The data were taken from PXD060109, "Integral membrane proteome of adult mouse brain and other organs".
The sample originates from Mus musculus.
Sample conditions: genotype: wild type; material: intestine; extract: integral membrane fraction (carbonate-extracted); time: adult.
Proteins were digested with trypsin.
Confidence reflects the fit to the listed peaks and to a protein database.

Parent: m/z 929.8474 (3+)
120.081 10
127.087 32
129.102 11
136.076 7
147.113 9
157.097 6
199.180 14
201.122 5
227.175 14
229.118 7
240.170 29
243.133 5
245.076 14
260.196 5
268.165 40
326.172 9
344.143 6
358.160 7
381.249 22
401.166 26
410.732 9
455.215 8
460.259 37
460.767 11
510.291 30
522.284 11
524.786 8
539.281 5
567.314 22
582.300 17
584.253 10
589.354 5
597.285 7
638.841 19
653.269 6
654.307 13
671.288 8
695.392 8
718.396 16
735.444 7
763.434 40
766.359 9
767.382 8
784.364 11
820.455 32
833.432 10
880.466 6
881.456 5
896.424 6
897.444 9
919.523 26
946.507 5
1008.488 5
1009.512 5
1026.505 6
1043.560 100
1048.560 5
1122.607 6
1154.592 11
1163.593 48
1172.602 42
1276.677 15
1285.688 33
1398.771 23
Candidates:
1. [Carbamidomethyl]-PLLEGPVGVEDLILLEPLDEESLIK (tentative, 60%)
Observed mass: 2786.520 Da
Marked peaks:
mz,ion
127.087,a1
129.102,y1-H2O
147.113,y1
157.097,int VG
199.180,int LL-CO
201.122,int SL
227.175,int LL
229.118,int VE
240.170,a2
243.133,int LE
245.076,int ED
260.196,y2
268.165,b2
326.172,int PLD
344.143,int VED
358.160,int EDL
381.249,b3
401.166,int GVED
455.215,int EPLD
510.291,b4
522.284,y9²⁺
567.314,b5
584.253,int PLDEE
589.354,y5
597.285,int PVGVED
671.288,int PLDEES
718.396,y6
735.444,a7
763.434,b7
820.455,b8
833.432,y7
919.523,b9
946.507,y8
1043.560,y9
1048.560,b10
1154.592,y10-H2O
1163.593,b11
1172.602,y10
1276.677,b12
1285.688,y11
1398.771,y12